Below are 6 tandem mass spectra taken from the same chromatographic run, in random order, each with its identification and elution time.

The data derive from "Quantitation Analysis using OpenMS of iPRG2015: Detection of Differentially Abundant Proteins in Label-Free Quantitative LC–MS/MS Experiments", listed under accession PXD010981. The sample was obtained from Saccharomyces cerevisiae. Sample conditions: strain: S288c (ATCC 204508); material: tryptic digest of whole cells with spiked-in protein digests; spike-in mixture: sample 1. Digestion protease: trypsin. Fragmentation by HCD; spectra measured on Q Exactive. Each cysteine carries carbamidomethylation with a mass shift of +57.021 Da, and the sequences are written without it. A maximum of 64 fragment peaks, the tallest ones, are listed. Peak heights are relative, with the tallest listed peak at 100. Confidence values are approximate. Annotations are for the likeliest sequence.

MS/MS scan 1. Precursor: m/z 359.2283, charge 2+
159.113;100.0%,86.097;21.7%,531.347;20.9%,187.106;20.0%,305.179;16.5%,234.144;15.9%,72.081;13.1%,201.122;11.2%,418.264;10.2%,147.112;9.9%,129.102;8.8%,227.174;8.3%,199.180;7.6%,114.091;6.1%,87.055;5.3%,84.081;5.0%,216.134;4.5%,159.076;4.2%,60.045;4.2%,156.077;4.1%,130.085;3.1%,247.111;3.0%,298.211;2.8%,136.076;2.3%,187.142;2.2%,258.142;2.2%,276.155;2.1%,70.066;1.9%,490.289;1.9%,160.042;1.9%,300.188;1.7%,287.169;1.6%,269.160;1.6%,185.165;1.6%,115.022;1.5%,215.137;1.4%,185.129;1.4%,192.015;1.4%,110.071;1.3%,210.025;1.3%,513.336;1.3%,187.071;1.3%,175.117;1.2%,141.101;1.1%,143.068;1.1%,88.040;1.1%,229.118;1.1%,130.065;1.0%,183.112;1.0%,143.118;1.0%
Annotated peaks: a1 60.045, Imm-V 72.081, Imm-K-NH3 84.081, Imm-L/I 86.097, y1-H2O 129.102, y1-NH3 130.085, y1 147.112, int. AS 159.076, a2 159.113, int. LA 185.129, b2 187.106, int. LL-CO 199.180, y4-NH3++ 201.122, y2-H2O 216.134, int. LL 227.174, y2 234.144, y3-H2O 287.169, int. LLA 298.211, b3 300.188, y3 305.179, y4 418.264, y5-H2O 513.336, y5 531.347
Match: SVLLASK, probability 0.99
RT: 35.6 min

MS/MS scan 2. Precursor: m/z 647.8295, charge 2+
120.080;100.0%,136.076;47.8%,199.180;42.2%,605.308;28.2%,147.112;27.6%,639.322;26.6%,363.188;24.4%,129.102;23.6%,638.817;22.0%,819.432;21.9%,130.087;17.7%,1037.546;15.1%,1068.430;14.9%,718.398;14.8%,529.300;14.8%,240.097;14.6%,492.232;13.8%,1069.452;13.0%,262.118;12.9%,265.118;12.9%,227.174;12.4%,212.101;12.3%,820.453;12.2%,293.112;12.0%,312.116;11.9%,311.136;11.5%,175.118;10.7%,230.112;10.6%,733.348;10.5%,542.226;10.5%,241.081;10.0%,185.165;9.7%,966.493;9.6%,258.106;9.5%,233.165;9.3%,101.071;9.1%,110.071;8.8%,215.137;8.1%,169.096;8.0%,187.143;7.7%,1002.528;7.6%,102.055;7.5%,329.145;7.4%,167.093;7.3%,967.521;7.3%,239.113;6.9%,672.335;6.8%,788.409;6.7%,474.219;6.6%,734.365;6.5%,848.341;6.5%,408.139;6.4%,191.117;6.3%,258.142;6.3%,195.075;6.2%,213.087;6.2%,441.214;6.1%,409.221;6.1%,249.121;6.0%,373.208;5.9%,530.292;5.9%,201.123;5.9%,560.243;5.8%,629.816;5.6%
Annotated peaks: a1 101.071, Imm-E 102.055, Imm-F 120.080, y1-H2O 129.102, y1-NH3 130.087, y1 147.112, int. TI-CO 187.143, int. IL-CO 199.180, int. TI 215.137, int. IL 227.174, a2 230.112, b2-H2O 240.097, b2-NH3 241.081, int. FT 249.121, b2 258.106, y2-H2O 258.142, b3-H2O 311.136, b3-NH3 312.116, b3 329.145, y3 363.188, y4-H2O 474.219, y4 492.232, b5-NH3 560.243, y5 605.308, precursor-H2O++ 638.817, precursor-NH3++ 639.322, b6-H2O 672.335, y6 718.398, y7 819.432, y9 1037.546
Match: QEAFTILESEK, probability 0.99
RT: 68.2 min

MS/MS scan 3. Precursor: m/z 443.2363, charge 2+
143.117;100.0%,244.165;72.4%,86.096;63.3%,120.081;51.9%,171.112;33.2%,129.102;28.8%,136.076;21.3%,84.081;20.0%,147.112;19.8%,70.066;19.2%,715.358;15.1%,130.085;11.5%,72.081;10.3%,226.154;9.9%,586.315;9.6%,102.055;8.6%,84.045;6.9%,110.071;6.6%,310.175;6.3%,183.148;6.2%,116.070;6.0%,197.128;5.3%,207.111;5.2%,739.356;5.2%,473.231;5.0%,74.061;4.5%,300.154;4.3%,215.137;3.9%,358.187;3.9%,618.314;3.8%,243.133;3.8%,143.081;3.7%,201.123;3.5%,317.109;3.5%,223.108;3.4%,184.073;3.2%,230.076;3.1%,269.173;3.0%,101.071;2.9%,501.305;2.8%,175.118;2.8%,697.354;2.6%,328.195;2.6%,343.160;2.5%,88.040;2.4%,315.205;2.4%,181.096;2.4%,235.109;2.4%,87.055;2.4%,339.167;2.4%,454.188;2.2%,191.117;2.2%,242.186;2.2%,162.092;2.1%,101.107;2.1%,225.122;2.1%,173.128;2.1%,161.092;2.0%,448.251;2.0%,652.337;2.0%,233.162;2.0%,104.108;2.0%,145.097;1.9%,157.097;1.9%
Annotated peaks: Imm-P 70.066, Imm-E-H2O 84.045, Imm-K-NH3 84.081, Imm-L/I 86.096, Imm-N 87.055, Imm-D 88.040, Imm-K 101.107, Imm-E 102.055, y1-H2O 129.102, y1-NH3 130.085, a2 143.117, y1 147.112, b2 171.112, int. LE-CO 215.137, int. LE-H2O 225.122, y2-H2O 226.154, int. ND 230.076, int. LE 243.133, y2 244.165, b3 300.154, int. LND 343.160, y6++ 358.187, y4 473.231, y5 586.315, y6-H2O 697.354, y6 715.358, b7 739.356
Match: GLELNDPK, probability 0.98
RT: 40.5 min

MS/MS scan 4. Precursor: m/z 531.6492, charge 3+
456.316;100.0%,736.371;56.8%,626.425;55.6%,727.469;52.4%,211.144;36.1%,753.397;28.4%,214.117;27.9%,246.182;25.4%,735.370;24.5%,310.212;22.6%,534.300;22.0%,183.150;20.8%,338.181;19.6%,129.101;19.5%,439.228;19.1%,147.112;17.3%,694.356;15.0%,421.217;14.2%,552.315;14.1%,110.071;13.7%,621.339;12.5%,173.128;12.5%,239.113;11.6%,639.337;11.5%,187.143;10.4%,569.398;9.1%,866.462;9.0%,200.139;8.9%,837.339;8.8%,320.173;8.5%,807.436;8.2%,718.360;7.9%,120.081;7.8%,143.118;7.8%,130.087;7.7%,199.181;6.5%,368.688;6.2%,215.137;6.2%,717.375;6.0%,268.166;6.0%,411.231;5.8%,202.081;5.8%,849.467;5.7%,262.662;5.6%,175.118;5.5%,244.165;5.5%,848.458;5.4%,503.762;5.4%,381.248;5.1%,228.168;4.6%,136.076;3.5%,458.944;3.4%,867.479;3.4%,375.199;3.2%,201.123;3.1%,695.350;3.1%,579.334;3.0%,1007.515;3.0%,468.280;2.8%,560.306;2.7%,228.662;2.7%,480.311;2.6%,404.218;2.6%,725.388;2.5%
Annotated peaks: Imm-H 110.071, y1-H2O 129.101, y1-NH3 130.087, y1 147.112, a2 173.128, int. IP-CO 183.150, int. TI-CO 187.143, b2 201.123, int. SN 202.081, int. IP 211.144, int. TI 215.137, y2-H2O 228.168, y4++ 228.662, int. HT 239.113, y2 246.182, int. GIP 268.166, int. PIV 310.212, b6++ 320.173, b3 338.181, b7-NH3++ 368.688, int. GIPI 381.248, a4 411.231, b4-H2O 421.217, b4 439.228, y4 456.316, b10-H2O++ 503.762, b5-H2O 534.300, b5 552.315, b11-H2O++ 560.306, y5 569.398, b6-H2O 621.339, y6 626.425, b6 639.337, a7 725.388, y7 727.469, b7-H2O 735.370, b7-NH3 736.371, b7 753.397, b8-H2O 848.458, b8-H2O M+1 849.467, b8 866.462, b10-NH3 1007.515
Match: SLHTISNLTGIPIVK, probability 0.99
RT: 78.7 min

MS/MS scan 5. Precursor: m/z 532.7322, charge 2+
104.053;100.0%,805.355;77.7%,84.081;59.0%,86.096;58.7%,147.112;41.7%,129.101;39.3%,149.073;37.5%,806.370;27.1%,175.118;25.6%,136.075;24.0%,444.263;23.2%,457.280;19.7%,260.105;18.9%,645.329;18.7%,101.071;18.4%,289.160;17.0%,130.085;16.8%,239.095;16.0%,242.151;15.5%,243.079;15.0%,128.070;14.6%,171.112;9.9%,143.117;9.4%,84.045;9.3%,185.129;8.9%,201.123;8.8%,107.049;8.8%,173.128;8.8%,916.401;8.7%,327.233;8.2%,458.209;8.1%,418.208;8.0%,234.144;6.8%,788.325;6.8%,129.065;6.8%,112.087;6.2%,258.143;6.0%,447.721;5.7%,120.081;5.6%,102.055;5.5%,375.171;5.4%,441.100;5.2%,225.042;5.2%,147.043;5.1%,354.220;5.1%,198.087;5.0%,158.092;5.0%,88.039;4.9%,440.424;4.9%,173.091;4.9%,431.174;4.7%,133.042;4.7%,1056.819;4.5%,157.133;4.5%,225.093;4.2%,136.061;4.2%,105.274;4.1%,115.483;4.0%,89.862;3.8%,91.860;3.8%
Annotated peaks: Imm-E-H2O 84.045, Imm-L/I 86.096, Imm-Q 101.071, Imm-E 102.055, Imm-M 104.053, Imm-R-NH3 112.087, Imm-C(cam) 133.042, y1-NH3 158.092, y1 175.118, b2-NH3 243.079, b2 260.105, y2 289.160, y3 418.208, y7-H2O++ 458.209, y5 645.329, y6-NH3 788.325, y6 805.355, y7-NH3 916.401
Match: MQCNLENR, probability 0.99
RT: 26.1 min

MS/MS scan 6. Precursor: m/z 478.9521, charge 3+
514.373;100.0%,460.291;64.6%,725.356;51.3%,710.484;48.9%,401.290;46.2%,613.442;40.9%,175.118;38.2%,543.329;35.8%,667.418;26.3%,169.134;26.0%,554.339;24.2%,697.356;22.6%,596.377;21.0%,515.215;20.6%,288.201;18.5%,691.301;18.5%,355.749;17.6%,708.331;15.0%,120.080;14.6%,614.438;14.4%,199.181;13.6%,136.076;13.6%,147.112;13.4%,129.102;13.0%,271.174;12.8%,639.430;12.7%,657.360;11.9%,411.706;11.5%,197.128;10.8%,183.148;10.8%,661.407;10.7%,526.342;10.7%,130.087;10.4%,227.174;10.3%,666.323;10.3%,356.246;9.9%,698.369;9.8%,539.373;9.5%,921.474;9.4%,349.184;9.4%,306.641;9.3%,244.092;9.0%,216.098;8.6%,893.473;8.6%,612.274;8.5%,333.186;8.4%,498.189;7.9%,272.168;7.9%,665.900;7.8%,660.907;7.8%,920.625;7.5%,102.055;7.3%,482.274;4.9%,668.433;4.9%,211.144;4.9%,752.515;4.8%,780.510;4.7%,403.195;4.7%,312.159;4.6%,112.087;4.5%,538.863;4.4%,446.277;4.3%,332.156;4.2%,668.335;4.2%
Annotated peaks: Imm-E 102.055, Imm-R-NH3 112.087, int. PV-CO 169.134, y1 175.118, int. PL-CO 183.148, int. PV 197.128, int. LL-CO 199.181, int. PL 211.144, a2 216.098, int. LL 227.174, b2 244.092, y2-NH3 271.174, y2 288.201, b5++ 306.641, y6++ 355.749, y3 401.290, b7-NH3++ 403.195, b7++ 411.706, int. DRPL 482.274, b4-NH3 498.189, y4 514.373, b4 515.215, y9++ 538.863, y10++ 596.377, b5 612.274, y5 613.442, y11++ 660.907, y11++ M+1 661.407, a6 697.356, b6-NH3 708.331, y6 710.484, b6 725.356, y8 920.625, b8 921.474
Match: NEDRPLPVLLLR, probability 0.99
RT: 80.7 min